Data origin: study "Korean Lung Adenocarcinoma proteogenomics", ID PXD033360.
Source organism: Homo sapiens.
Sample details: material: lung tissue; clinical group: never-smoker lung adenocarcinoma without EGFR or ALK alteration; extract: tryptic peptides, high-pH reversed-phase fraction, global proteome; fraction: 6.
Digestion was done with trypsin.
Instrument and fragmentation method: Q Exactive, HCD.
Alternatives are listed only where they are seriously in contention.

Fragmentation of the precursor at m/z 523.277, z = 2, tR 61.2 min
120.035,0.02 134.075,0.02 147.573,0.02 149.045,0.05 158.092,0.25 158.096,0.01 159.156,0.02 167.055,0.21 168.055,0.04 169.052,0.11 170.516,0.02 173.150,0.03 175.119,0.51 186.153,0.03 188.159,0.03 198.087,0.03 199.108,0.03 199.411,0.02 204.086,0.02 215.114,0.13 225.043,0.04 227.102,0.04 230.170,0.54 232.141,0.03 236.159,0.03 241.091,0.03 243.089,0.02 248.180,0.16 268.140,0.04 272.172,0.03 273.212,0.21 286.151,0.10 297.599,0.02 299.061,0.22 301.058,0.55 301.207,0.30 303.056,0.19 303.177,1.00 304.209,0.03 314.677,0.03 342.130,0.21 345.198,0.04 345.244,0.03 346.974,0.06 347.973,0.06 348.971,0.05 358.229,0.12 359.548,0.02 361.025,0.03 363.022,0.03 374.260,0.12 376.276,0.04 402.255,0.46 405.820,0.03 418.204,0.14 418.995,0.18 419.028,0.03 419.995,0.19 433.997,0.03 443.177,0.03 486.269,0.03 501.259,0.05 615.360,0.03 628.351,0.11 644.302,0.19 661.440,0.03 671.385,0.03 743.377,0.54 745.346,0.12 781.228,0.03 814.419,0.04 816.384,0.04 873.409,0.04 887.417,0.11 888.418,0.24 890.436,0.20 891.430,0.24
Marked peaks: y1 (175.119), y2 (232.141), y3 (303.177), y4 (418.204), y6 (644.302), y7 (745.346), b1 (301.207), b2 (402.255), b4 (628.351), b5 (743.377), b6 (814.419), y1-NH3 (158.092), y2-NH3 (215.114), y3-NH3 (286.151), a1 (273.212), a2 (374.260), int(TP) (199.108), int(PE) (227.102), int(PED) (342.130), int(TPED) (443.177), cleaved tag (230.170)
Interpretation: (+229.16)-ATPEDAGR (99%)
Mods: a TMT 6/10/11-plex tag on the N-terminus
Elemental formula: C40[13C]4H73N12[15N]O16
Monoisotopic mass: 1044.5403 Da
Taxon: Homo sapiens
Neutral mass: 1044.539 Da